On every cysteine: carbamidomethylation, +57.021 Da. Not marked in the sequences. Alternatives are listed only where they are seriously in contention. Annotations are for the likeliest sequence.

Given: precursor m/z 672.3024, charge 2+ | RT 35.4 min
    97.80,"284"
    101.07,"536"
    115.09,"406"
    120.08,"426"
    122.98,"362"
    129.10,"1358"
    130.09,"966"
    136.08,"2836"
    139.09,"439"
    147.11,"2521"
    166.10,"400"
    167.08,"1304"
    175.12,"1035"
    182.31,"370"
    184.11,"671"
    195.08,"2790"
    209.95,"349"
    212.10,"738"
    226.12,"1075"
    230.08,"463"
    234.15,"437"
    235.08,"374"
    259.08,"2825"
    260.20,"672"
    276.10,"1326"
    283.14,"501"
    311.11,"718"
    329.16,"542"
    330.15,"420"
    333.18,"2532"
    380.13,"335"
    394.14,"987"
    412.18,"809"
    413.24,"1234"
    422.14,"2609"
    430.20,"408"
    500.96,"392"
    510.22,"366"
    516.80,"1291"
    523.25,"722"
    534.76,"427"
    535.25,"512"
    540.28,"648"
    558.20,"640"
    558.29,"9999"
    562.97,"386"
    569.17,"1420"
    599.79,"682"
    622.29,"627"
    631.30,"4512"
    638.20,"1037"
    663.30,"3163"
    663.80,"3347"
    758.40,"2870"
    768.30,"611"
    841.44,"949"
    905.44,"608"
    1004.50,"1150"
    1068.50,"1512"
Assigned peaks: 147.11 = y1 +K; 333.18 = y3 +GE; 558.29 = y5 +PQ; 758.40 = y7 +SL; 905.44 = y8 +M(ox); 1068.50 = y9 +Y; 534.76 = y9²⁺; 276.10 = b2 +QM(ox); 129.10 = y1-H2O; 130.09 = y1-NH3; 540.28 = y5-H2O; 841.44 = y8-CH4SO; 1004.50 = y9-CH4SO; 212.10 = b2-CH4SO; 259.08 = b2-NH3; 422.14 = b3-NH3; 569.17 = b4-NH3; 768.30 = b6-H2O; 101.07 = a1; 663.30 = precursor-H2O²⁺; 226.12 = PQ internal; 235.08 = M(ox)S internal; 283.14 = PQG internal; 311.11 = M(ox)Y internal; 412.18 = PQGE internal; 136.08 = immonium Y; 663.80 = precursor-H2O²⁺+i
First choice: QM(ox)YM(ox)SLPQGEK
Probability correct: 99%
Modifications: oxidation on M2 and oxidation on M4
Theoretical neutral mass: 1342.5897 Da
Precursor error: +0.4 ppm
Explained intensity: 66%
Bonds covered: 6 of 10
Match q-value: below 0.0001

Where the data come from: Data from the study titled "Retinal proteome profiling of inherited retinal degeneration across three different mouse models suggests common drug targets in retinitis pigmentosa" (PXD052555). The material is from Mus musculus. Recorded for this sample: material: retina; genotype: wild type; health: healthy; time: postnatal day 38; setting: dark rearing to postnatal day 28, then cyclic light rearing for 9 days; sex: male. Digestion: trypsin. The spectra come from Q Exactive, and fragmentation was by HCD.